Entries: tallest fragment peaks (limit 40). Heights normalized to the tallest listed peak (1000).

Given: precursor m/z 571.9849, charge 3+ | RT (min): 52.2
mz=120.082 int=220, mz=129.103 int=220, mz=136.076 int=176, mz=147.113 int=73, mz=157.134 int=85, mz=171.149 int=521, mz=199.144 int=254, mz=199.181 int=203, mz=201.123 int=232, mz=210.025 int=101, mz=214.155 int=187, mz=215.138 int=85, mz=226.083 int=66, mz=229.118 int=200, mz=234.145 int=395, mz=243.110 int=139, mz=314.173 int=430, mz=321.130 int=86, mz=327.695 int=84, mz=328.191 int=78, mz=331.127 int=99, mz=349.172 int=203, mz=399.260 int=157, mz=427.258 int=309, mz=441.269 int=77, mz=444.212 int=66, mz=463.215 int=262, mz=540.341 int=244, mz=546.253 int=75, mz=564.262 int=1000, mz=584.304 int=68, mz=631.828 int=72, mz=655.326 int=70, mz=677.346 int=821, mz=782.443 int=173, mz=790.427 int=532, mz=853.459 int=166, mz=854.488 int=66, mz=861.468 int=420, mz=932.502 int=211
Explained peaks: y1-H2O at 129.103, y1 at 147.113, a2 at 171.149, b2 at 199.144, internal-DL-CO at 201.123, internal-IT at 215.138, internal-DL at 229.118, y2 at 234.145, internal-NQ at 243.110, b3 at 314.173, internal-TND at 331.127, y3 at 349.172, a4 at 399.260, b4 at 427.258, internal-VDLL at 441.269, internal-ITND at 444.212, y4 at 463.215, b5 at 540.341, y5-H2O at 546.253, y5 at 564.262, y6 at 677.346, b7 at 782.443, y7 at 790.427, y8 at 861.468, y9 at 932.502
Top hit: VVDLLNQAALITNDSK
Confidence: almost certain
Monoisotopic mass: 1712.9309 Da
Precursor mass error: +1.2 ppm
Source protein: Symplekin (SYMPK, Q92797)
Residues: 36-51
Species: Homo sapiens

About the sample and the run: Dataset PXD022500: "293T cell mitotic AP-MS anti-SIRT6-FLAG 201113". The origin of the sample is Homo sapiens. Sample conditions: strain: HEK293T; material: cells; treatment: paclitaxel (mitotic arrest); time: mitosis; medium: DMEM with 10% fetal bovine serum; extract: anti-FLAG immunoprecipitation, in-gel digest. Enzyme: trypsin. The peptide ions were fragmented by HCD; the mass spectrometer was Q Exactive HF.